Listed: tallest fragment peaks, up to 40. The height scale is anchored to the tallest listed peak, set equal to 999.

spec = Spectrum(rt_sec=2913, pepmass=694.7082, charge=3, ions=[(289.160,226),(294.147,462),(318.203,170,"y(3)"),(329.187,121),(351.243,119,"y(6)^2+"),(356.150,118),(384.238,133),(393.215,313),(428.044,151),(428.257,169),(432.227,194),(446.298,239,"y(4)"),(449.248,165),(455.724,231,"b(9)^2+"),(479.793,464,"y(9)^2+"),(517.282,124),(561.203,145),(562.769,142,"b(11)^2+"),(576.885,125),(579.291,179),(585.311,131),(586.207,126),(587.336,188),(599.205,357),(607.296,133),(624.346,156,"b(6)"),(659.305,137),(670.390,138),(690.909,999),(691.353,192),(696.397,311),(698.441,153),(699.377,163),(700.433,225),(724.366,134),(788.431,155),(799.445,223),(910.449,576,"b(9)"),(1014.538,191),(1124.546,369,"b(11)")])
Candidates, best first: {"APAREVGNDVDAGERVKSVL": "very likely, 90%"}
Monoisotopic mass: 2081.0865 Da
Mass error: +7.8 ppm
Intensity explained: 27%
Source protein: Chondroitin sulfate proteoglycan 5 (Cadr_000020279, A0A5N4CZJ8)
Measured neutral mass: 2081.103 Da

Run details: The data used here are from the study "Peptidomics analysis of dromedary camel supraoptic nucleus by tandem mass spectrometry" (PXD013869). The sample is from Camelus dromedarius. Experimental condition: run type: fraction series; material: supraoptic nucleus; setting: winter; extract: aqueous 2,5-dihydroxybenzoic acid extract, C18 HPLC fraction. Sample preparation did not include digestion with a protease. Data were collected on impact HD.